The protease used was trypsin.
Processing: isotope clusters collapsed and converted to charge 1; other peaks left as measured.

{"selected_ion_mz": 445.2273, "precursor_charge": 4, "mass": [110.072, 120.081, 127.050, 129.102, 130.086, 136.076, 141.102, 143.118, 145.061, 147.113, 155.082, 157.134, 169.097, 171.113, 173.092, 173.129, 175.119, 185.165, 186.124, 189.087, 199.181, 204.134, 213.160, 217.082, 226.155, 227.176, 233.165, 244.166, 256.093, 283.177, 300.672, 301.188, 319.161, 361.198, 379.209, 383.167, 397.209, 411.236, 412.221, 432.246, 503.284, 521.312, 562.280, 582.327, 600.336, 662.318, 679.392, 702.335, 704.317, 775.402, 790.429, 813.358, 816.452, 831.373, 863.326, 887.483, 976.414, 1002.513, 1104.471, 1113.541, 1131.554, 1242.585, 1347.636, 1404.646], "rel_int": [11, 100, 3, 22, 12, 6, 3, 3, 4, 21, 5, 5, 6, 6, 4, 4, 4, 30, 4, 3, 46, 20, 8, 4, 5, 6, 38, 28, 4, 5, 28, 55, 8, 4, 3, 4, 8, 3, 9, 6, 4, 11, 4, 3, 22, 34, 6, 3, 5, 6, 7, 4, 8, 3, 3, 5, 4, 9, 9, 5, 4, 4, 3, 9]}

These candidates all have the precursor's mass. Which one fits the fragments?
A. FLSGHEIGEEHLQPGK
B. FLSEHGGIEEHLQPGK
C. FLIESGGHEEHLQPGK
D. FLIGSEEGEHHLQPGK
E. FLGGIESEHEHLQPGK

D

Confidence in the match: 99%
Interpreted peaks:
* 120.08 = imm F
* 301.19 = y3
* 199.18 = int. LI-CO
* 233.17 = a2
* 129.10 = y1-H2O
* 147.11 = y1
* 204.13 = y2
* 130.09 = y1-NH3
* 110.07 = imm H
* 1404.65 = y13
* 1002.51 = y9
* 412.22 = y4-NH3
* 816.45 = y7
* 679.39 = y6
* 227.18 = int. LI
* 171.11 = int. IG
* 1113.54 = y10-H2O
* 283.18 = y3-H2O
* 155.08 = int. PG
* 186.12 = y2-H2O
* 1131.55 = y10
* 1242.59 = y11-H2O
* 217.08 = int. SE
* 145.06 = int. GS
* 379.21 = int. HLQ
* 189.09 = int. SE-CO
* 127.05 = int. GS-H2O
* 411.24 = y4-H2O
* 1347.64 = y12
* 143.12 = int. IG-CO